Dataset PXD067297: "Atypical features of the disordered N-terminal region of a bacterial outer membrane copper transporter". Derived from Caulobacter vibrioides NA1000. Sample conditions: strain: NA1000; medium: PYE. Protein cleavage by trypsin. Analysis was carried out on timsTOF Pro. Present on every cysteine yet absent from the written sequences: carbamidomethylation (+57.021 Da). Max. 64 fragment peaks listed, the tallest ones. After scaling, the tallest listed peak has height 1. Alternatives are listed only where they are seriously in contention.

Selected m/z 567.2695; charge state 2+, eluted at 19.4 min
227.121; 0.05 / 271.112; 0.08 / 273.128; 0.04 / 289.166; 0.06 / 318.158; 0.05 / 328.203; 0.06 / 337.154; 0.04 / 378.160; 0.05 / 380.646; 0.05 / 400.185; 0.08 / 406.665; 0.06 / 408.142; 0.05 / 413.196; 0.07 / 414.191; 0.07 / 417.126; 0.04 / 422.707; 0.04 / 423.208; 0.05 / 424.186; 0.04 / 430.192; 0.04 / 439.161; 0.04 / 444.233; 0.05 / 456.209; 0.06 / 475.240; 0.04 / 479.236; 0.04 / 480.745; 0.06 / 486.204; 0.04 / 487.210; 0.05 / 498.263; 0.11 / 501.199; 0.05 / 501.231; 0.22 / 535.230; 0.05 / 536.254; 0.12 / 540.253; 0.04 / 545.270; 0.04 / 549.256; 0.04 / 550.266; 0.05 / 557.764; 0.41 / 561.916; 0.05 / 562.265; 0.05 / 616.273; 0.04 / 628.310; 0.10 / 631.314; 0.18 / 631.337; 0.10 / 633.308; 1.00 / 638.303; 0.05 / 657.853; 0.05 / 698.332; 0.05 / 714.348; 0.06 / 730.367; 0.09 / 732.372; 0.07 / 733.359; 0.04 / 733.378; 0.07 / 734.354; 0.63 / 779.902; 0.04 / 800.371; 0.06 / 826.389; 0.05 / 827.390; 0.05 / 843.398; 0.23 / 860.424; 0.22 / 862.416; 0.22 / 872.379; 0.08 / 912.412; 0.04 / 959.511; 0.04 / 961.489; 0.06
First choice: GDVQTPGW[+3.9949]NR, 0.85
Calculated mass: 1132.5261 Da
Error: -1.5 ppm
Matched intensity: 40%
Observed mass: 1132.524 Da
Residues whose order the peaks leave open: G1-D2, N9-R10
Peaks accounted for:
227.121; 0.05 = n/a / 271.112; 0.08 = n/a / 273.128; 0.04 = n/a / 289.166; 0.06 = y2 / 318.158; 0.05 = n/a / 328.203; 0.06 = n/a / 337.154; 0.04 = n/a / 378.160; 0.05 = n/a / 380.646; 0.05 = n/a / 400.185; 0.08 = b4 / 406.665; 0.06 = n/a / 408.142; 0.05 = n/a / 413.196; 0.07 = n/a / 414.191; 0.07 = n/a / 417.126; 0.04 = n/a / 422.707; 0.04 = y7-18(2+) / 423.208; 0.05 = n/a / 424.186; 0.04 = n/a / 430.192; 0.04 = n/a / 439.161; 0.04 = n/a / 444.233; 0.05 = n/a / 456.209; 0.06 = n/a / 475.240; 0.04 = n/a / 479.236; 0.04 = y3 / 480.745; 0.06 = n/a / 486.204; 0.04 = n/a / 487.210; 0.05 = n/a / 498.263; 0.11 = n/a / 501.199; 0.05 = n/a / 501.231; 0.22 = b5 / 535.230; 0.05 = n/a / 536.254; 0.12 = y4 / 540.253; 0.04 = n/a / 545.270; 0.04 = n/a / 549.256; 0.04 = n/a / 550.266; 0.05 = n/a / 557.764; 0.41 = n/a / 561.916; 0.05 = n/a / 562.265; 0.05 = n/a / 616.273; 0.04 = y5-17 / 628.310; 0.10 = n/a / 631.314; 0.18 = n/a / 631.337; 0.10 = n/a / 633.308; 1.00 = y5 / 638.303; 0.05 = n/a / 657.853; 0.05 = n/a / 698.332; 0.05 = n/a / 714.348; 0.06 = n/a / 730.367; 0.09 = n/a / 732.372; 0.07 = n/a / 733.359; 0.04 = n/a / 733.378; 0.07 = n/a / 734.354; 0.63 = y6 / 779.902; 0.04 = n/a / 800.371; 0.06 = n/a / 826.389; 0.05 = n/a / 827.390; 0.05 = n/a / 843.398; 0.23 = n/a / 860.424; 0.22 = n/a / 862.416; 0.22 = y7 / 872.379; 0.08 = n/a / 912.412; 0.04 = n/a / 959.511; 0.04 = n/a / 961.489; 0.06 = y8